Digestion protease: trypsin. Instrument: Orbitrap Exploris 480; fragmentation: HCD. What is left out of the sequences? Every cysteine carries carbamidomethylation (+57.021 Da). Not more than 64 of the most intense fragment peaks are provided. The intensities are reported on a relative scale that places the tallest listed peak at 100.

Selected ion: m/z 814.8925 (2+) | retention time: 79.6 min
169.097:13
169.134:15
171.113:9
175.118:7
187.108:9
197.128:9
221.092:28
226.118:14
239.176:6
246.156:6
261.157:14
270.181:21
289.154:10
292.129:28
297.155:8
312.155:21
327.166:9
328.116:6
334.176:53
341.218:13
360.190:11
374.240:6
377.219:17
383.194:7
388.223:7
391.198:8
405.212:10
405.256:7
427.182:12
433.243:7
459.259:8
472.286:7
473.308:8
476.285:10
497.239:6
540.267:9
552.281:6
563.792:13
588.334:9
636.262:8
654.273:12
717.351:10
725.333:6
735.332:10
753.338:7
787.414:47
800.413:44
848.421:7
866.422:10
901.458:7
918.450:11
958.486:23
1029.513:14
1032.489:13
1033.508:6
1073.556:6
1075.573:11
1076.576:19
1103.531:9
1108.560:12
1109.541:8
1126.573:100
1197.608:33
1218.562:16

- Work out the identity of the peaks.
  y1: 175.118
y4: 472.286
y7: 787.414
y8: 918.450
y9: 1032.489
y10: 1103.531
y11: 1218.562
b3: 312.155
a2: 187.108

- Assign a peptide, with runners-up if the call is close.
  * DVPVDANMPMSPTVR - 99%